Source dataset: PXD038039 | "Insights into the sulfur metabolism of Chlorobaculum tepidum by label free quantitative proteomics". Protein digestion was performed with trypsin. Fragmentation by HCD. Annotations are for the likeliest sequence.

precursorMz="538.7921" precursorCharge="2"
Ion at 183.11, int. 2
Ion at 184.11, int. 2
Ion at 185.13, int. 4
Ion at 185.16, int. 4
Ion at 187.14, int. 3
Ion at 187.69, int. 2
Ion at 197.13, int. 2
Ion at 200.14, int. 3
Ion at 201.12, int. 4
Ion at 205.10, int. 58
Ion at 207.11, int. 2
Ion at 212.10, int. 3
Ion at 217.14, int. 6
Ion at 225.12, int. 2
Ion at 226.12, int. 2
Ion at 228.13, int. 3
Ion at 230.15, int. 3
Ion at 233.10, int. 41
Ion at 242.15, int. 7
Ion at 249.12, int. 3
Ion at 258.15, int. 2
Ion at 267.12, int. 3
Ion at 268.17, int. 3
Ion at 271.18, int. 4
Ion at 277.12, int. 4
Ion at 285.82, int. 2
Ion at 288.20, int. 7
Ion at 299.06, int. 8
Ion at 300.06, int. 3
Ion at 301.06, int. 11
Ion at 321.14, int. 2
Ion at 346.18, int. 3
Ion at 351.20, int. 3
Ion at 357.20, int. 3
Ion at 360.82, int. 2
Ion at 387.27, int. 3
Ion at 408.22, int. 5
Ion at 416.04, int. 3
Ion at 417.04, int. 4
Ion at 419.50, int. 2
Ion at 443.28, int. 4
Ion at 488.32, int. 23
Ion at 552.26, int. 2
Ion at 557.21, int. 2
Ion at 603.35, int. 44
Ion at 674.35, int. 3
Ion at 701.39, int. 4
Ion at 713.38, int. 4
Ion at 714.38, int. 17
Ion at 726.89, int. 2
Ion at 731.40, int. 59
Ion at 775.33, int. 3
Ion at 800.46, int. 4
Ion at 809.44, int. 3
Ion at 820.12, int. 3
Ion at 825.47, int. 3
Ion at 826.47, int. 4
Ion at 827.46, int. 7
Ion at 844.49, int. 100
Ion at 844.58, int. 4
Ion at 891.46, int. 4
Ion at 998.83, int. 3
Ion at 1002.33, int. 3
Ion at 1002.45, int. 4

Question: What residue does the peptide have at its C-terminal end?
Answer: The residue is arginine (R).

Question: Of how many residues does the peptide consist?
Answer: 9 amino acid residues.

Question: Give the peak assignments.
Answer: 288.20 [y2], 387.27 [y3], 488.32 [y4], 603.35 [y5], 731.40 [y6], 844.49 [y7], 233.10 [b2], 346.18 [b3], 271.18 [y2-NH3], 714.38 [y6-NH3], 357.20 [y6-H2O^2+], 826.47 [y7-H2O], 827.46 [y7-NH3], 205.10 [a2], 183.11 [int TV-H2O], 201.12 [int TV], 242.15 [int LQ]

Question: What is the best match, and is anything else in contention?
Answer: TMLQDTVLR [99%]

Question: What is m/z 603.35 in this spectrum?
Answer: What appears at m/z 603.35 is y5, namely the last 5 residues (DTVLR), charge 1+.